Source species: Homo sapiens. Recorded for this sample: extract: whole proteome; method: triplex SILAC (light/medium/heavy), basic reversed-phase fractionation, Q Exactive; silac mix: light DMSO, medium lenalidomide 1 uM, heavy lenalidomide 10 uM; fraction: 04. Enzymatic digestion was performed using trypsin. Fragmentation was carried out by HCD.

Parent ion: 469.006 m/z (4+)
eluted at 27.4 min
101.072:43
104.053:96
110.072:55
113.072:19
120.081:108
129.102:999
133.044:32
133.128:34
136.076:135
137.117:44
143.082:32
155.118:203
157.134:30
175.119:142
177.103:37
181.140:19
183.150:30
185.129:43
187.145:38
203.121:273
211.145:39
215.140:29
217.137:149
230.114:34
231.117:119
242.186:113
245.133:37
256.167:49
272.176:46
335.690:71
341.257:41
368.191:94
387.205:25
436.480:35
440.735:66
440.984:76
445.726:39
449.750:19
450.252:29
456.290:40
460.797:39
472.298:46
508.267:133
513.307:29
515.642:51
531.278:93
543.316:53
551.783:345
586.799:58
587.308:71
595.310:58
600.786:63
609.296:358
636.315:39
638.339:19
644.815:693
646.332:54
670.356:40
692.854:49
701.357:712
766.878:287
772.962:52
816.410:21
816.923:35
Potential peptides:
* LKVMLADSPREESNKR | 99%
Calculated mass: 1871.9887 Da
Intensity explained: 58%
Protein: RNA-binding protein 45 (RBM45, Q8IUH3)
Residues: 457-472
Order not shown by the fragments: P9-K15
Interpreted peaks:
y1	175.119
y8(2+)	508.267
y9(2+)	551.783
y9(3+)	368.191
y10(2+)	609.296
y11(2+)	644.815
y12(2+)	701.357
y13(2+)	766.878
y14(2+)	816.410
y15(3+)	587.308
y15(4+)	440.735
b2	242.186
b3	341.257
b4	472.298
y10-NH3(2+)	600.786
LA-CO internal	157.134
LA internal	185.129
VM-CO internal	203.121
ML-CO internal	217.137
VM internal	231.117
ML internal	245.133
Imm-M	104.053
y15(4+) iso1	440.984